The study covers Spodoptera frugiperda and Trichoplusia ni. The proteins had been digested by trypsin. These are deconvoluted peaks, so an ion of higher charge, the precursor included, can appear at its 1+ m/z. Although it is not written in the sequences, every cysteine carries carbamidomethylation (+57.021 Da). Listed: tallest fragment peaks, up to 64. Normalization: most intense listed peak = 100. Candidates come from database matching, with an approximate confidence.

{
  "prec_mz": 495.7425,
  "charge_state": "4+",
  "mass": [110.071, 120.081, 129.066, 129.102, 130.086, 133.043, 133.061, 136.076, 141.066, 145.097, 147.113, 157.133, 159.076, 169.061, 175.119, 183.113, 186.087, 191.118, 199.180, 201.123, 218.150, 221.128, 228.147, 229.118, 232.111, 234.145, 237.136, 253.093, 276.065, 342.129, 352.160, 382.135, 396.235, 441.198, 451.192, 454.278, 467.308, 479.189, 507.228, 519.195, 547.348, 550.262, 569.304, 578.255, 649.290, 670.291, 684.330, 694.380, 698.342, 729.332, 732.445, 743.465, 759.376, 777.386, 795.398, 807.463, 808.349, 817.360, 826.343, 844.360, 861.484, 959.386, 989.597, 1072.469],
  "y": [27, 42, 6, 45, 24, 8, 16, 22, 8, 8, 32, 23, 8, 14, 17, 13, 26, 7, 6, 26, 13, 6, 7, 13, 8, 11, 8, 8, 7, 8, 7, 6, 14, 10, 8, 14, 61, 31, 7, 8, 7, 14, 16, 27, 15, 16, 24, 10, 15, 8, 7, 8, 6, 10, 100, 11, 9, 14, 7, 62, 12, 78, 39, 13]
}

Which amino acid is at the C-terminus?
That is lysine (K).

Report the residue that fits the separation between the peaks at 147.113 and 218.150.
The gap comes to 71.037. The residue that fits is alanine (A), residue mass 71.037.

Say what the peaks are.
y1 +K at 147.113, y2 +A at 218.150, y4 +HV at 454.278, y5 +D at 569.304, y6 +E at 698.342, y7 +P at 795.398, b2 +ID at 229.118, b6 at 729.332, b9 +LDD at 1072.469, y1-H2O at 129.102, y1-NH3 at 130.086, y7-H2O at 777.386, a2 at 201.123, PED internal at 342.129, DHV internal at 352.160, EDH internal at 382.135, PLDD internal at 441.198, PEDH internal at 479.189, DCSR internal at 519.195, PEDHV internal at 578.255, PEDHVA internal at 649.290, immonium H at 110.071, immonium C(cam) at 133.043

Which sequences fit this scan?
IDCSRPLDDLPEDHVAK (99%)